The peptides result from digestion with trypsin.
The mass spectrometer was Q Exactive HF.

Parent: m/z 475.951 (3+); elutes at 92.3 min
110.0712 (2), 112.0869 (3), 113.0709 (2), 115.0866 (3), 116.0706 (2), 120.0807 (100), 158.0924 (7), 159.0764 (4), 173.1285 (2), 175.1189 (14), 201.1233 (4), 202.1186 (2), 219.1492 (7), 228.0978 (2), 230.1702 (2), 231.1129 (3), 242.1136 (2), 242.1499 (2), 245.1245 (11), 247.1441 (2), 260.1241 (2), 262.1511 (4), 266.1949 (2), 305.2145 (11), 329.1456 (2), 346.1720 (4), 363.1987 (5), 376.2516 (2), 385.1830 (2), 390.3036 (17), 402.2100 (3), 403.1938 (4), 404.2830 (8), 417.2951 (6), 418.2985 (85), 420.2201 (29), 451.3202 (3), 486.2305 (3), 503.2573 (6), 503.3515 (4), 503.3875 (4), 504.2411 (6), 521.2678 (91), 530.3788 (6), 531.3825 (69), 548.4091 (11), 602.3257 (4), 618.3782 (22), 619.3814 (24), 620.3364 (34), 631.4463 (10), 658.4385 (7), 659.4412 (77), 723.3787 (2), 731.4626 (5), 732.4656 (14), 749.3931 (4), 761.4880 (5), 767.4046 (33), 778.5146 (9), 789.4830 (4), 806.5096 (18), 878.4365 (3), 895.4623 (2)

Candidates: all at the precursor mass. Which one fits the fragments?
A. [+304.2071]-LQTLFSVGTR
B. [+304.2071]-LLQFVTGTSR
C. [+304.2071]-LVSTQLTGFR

B, [+304.2071]-LLQFVTGTSR. Looking at matched b and y ions, we get 2 for A, 12 for B and 2 for C.

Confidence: 99%
Assignments: imm R-NH3 (112.0869); imm F (120.0807); y(1)-NH3+ (158.0924); int. TG (159.0764); int. VT-CO (173.1285); y(1)+ (175.1189); int. VT (201.1233); int. FV-CO (219.1492); int. TGT-H2O (242.1136); int. LQ (242.1499); y(2)-NH3+ (245.1245); int. FV (247.1441); int. TGT (260.1241); y(2)+ (262.1511); whole tag (305.2145); y(3)-NH3+ (346.1720); y(3)+ (363.1987); a(1)+ (390.3036); y(4)-H2O+ (402.2100); y(4)-NH3+ (403.1938); b(1)+ (418.2985); y(4)+ (420.2201); y(5)-H2O+ (503.2573); a(2)+ (503.3875); y(5)-NH3+ (504.2411); y(5)+ (521.2678); b(2)+ (531.3825); y(6)-H2O+ (602.3257); y(6)+ (620.3364); a(3)+ (631.4463); b(3)+ (659.4412); y(7)-H2O+ (749.3931); y(7)+ (767.4046); a(4)+ (778.5146); b(4)-NH3+ (789.4830); b(4)+ (806.5096); y(8)-NH3+ (878.4365); y(8)+ (895.4623)